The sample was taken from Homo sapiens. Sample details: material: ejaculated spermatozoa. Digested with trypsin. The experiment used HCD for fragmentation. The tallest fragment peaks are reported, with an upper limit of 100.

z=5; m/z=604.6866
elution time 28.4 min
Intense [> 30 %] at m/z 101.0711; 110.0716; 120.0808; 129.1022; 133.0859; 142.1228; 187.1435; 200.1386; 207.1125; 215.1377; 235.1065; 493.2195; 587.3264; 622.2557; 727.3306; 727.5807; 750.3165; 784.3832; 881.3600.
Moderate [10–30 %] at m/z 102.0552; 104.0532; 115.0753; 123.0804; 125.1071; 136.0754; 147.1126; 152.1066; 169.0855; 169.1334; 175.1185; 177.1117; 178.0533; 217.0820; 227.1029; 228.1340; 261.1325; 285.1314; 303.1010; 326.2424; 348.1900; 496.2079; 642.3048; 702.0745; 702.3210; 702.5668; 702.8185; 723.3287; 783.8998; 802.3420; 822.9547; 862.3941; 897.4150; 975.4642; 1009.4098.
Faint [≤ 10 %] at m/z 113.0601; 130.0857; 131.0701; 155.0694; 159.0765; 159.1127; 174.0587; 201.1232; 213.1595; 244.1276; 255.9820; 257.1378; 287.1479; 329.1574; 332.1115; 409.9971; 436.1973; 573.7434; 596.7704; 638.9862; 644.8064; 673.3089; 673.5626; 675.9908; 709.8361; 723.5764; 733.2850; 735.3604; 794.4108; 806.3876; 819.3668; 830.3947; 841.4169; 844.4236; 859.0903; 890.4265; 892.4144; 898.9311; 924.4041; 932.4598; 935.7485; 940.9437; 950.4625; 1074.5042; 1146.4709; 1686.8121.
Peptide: LTDDSMRLLQDKDQLTHQMQEGTC[Carbamidomethyl]R
Reliability: 0.99
PTMs: carbamidomethylation on C24
Chemical formula: C121H203N39O45S3
Calculated mass: 3018.3957 Da
Precursor error: +0.3 ppm
Protein: Tektin-5 (TEKT5, Q96M29)
Residues: 115-139
Observed mass: 3018.397 Da
Residues whose order the peaks leave open: L1-T2, S5-R7, L9-D11, D13-Q14, L15-T16, T23-C24
Peak assignments: 101.0711 imm Q; 102.0552 imm E; 104.0532 imm M; 110.0716 imm H; 175.1185 y1; 187.1435 a2; 215.1377 b2; 436.1973 y3; 493.2195 y4; 496.2079 y8-18^2; 573.7434 y9^2; 622.2557 y5; 644.8064 b11^2; 733.2850 y6-17; 750.3165 y6; 802.3420 y13^2; 819.3668 b7; 830.3947 b14^2; 859.0903 y21^3; 881.3600 y7; 897.4150 y22^3; 932.4598 b8; 935.7485 y23^3; 1009.4098 y8; 1146.4709 y9